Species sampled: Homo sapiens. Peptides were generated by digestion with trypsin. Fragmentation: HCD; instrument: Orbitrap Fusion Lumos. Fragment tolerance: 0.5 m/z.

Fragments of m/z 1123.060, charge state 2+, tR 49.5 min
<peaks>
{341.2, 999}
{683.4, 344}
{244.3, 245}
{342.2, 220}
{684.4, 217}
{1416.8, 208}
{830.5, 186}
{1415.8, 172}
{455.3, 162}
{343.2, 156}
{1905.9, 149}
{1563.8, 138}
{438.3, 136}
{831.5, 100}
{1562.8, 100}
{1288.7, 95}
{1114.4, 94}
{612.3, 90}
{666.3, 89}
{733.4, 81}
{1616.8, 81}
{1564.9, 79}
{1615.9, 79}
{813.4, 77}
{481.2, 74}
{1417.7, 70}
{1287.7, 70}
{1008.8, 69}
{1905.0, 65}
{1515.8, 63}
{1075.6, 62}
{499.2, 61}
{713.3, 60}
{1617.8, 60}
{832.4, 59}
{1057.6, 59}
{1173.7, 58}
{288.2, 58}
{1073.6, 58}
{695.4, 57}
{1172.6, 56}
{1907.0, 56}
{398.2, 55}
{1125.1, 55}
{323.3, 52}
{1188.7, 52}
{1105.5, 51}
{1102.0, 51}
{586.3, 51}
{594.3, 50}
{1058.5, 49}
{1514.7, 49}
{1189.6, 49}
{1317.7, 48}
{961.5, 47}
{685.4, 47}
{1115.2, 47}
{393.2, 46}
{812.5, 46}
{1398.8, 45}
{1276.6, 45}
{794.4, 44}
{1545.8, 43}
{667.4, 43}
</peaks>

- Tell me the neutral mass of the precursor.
  2244.105 Da, from (m/z − 1.00728) × 2.

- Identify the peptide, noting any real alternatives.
  1. TEGGATLTVKDDQVFPMNPPK 99%

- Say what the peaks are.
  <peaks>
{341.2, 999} [y3]
{683.4, 344} [y6]
{244.3, 245} [y2]
{342.2, 220} [?]
{684.4, 217} [?]
{1416.8, 208} [?]
{830.5, 186} [y7 or b9]
{1415.8, 172} [y12 or b14]
{455.3, 162} [y4]
{343.2, 156} [?]
{1905.9, 149} [?]
{1563.8, 138} [?]
{438.3, 136} [y4-NH3]
{831.5, 100} [?]
{1562.8, 100} [b15]
{1288.7, 95} [a13]
{1114.4, 94} [?]
{612.3, 90} [b7-H2O]
{666.3, 89} [y6-NH3]
{733.4, 81} [?]
{1616.8, 81} [y14 M+1]
{1564.9, 79} [?]
{1615.9, 79} [y14]
{813.4, 77} [?]
{481.2, 74} [?]
{1417.7, 70} [?]
{1287.7, 70} [y11]
{1008.8, 69} [?]
{1905.0, 65} [b18]
{1515.8, 63} [?]
{1075.6, 62} [?]
{499.2, 61} [b6-H2O]
{713.3, 60} [b8-H2O]
{1617.8, 60} [?]
{832.4, 59} [?]
{1057.6, 59} [y9]
{1173.7, 58} [?]
{288.2, 58} [b3]
{1073.6, 58} [b11]
{695.4, 57} [?]
{1172.6, 56} [y10]
{1907.0, 56} [?]
{398.2, 55} [b5-H2O]
{1125.1, 55} [?]
{323.3, 52} [y3-H2O]
{1188.7, 52} [b12]
{1105.5, 51} [?]
{1102.0, 51} [?]
{586.3, 51} [y5]
{594.3, 50} [?]
{1058.5, 49} [y9 M+1]
{1514.7, 49} [y13]
{1189.6, 49} [b12 M+1]
{1317.7, 48} [?]
{961.5, 47} [?]
{685.4, 47} [?]
{1115.2, 47} [?]
{393.2, 46} [?]
{812.5, 46} [?]
{1398.8, 45} [?]
{1276.6, 45} [?]
{794.4, 44} [?]
{1545.8, 43} [b15-NH3]
{667.4, 43} [y6-NH3 M+1]
</peaks>

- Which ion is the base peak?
  The ion at m/z 341.2 is y3, corresponding to the last 3 residues (PPK), charge 1+.

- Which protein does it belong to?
  Myosin-2 (MYH2, Q9UKX2), residues 64 to 84.

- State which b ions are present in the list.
  b3, b11, b12, b15 and b18.